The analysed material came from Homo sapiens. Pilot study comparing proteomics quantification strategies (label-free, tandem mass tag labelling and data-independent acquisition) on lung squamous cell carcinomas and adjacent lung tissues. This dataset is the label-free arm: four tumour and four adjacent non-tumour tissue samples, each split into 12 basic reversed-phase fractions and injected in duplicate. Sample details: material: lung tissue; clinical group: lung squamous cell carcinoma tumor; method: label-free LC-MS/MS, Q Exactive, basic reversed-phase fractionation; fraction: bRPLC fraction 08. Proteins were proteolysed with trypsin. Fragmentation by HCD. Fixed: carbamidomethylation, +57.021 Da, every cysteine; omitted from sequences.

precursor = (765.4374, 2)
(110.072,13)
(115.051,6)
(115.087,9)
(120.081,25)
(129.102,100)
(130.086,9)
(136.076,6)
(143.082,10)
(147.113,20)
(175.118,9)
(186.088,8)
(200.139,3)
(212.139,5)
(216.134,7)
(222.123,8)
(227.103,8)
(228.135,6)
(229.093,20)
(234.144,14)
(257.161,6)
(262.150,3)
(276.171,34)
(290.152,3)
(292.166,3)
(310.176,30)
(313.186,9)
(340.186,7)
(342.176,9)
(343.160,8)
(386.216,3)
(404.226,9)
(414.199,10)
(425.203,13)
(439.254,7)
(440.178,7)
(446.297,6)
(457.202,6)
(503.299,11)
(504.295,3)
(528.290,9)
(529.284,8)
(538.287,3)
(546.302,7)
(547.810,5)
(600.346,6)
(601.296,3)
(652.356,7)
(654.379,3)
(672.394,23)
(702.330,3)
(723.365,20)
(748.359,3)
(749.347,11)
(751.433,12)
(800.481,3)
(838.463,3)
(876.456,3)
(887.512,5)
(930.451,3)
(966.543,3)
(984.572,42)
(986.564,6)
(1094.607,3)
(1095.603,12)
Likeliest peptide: (carb)-VFKQPSKPEIVSK
Confidence: secure
PTMs: carbamylation on the N-terminus
Calculated mass: 1528.8613 Da
Explained intensity: 53%
Protein: CD166 antigen (ALCAM, Q13740)
Residues: 130-142
Taxon: Homo sapiens
Order not fixed by the main ion series: K3-Q4, P8-E9, I10-V11
Marked peaks: 115.087 a1; 120.081 immonium F; 129.102 y1-H2O; 130.086 y1-NH3; 143.082 b1; 147.113 y1; 216.134 y2-H2O; 234.144 y2; 262.150 a2; 290.152 b2; 313.186 internal-PSK; 340.186 internal-PEI; 404.226 internal-FKQ; 439.254 internal-PEIV; 446.297 y4; 528.290 b4-H2O; 529.284 b4-NH3; 546.302 b4; 547.810 y10-H2O++; 654.379 y6-H2O; 672.394 y6; 800.481 y7; 887.512 y8; 984.572 y9; 1094.607 y10-H2O; 1095.603 y10-NH3